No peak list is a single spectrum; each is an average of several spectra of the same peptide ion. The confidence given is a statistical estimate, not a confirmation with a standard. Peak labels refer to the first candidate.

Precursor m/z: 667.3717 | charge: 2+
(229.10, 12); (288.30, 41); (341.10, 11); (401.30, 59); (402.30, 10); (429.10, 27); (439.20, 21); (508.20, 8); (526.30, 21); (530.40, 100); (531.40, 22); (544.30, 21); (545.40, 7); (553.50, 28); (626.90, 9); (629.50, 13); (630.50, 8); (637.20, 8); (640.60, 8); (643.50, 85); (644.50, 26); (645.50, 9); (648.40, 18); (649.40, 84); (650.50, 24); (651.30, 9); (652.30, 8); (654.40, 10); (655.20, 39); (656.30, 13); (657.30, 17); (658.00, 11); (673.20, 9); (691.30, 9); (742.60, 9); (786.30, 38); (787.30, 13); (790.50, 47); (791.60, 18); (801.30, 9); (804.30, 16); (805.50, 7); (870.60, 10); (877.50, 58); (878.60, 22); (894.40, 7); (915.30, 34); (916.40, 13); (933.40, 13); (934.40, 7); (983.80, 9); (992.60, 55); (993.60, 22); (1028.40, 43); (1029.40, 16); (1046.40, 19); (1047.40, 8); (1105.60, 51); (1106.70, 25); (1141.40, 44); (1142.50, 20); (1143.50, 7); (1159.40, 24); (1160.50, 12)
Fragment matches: 229.10 = b2 | 288.30 = y2 | 401.30 = y3 | 402.30 = y3 iso1 | 439.20 = b4-18 | 526.30 = b5-18 | 530.40 = y4 | 531.40 = y4 iso1 | 544.30 = b5 | 545.40 = b5 iso1 | 553.50 = y9^2 | 643.50 = y5 | 644.50 = y5 iso1 | 691.30 = b6 | 790.50 = y6 | 791.60 = y6 iso1 | 804.30 = b7 | 877.50 = y7 | 878.60 = y7 iso1 | 933.40 = b8 | 934.40 = b8 iso1 | 992.60 = y8 | 993.60 = y8 iso1 | 1105.60 = y9 | 1106.70 = y9 iso1
Leading candidate: EVLDSFLELLR (prob. 0.99)
Molecular formula: C61H100N14O19
Monoisotopic mass: 1332.7289 Da
Explained intensity: 54%
From protein: Neutral amino acid transporter B(0) (Slc1a5, D3ZJ25)
Species: Rattus norvegicus

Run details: The sample under study is from Rattus norvegicus. The experiment used CID for fragmentation. The fragment scans are low resolution (about ±0.5 m/z).